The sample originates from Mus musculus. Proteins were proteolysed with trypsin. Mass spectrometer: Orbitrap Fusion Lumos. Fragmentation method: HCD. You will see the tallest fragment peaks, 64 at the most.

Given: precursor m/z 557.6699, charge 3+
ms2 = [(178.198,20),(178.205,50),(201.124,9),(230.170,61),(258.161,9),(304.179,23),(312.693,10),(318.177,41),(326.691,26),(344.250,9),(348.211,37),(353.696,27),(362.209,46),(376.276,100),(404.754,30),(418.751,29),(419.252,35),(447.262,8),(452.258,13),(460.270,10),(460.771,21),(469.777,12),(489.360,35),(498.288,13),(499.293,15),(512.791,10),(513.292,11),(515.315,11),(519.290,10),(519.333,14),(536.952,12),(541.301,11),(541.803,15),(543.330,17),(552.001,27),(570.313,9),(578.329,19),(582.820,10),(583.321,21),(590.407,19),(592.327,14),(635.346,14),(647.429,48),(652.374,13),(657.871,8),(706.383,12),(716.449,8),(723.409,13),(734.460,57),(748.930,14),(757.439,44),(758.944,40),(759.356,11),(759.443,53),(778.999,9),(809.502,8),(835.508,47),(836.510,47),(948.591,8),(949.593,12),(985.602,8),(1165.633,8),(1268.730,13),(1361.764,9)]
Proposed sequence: [TMT6plex]-REHALTSGTIK[TMT6plex]
Match confidence: firm
PTMs: a TMT 6/10/11-plex tag on the N-terminus and a TMT 6/10/11-plex tag on K11; Molecular formula: C67[13C]8H129N19[15N]2O21; Bonds covered: 9 of 10; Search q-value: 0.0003; Taxon: Mus musculus; Order not shown by the fragments: R1-E2
Fragment annotation: 376.276 (y1 +K[TMT6plex]); 489.360 (y2 +I); 590.407 (y3 +T); 647.429 (y4 +G); 734.460 (y5 +S); 835.508 (y6 +T); 948.591 (y7 +L); 515.315 (b2 +[TMT6plex]-RE); 258.161 (b2++); 652.374 (b3 +H); 326.691 (b3++); 723.409 (b4 +A); 362.209 (b4++); 418.751 (b5++ +L); 512.791 (b7++ +TS); 541.301 (b8++ +G); 716.449 (y5-H2O); 498.288 (b2-NH3); 635.346 (b3-NH3); 318.177 (b3-NH3++); 706.383 (b4-NH3); 353.696 (b4-NH3++); 460.270 (b6-H2O++); 582.820 (b9-H2O++); 230.170 (cleaved tag); 513.292 (b7++ iso1); 836.510 (y6 iso1)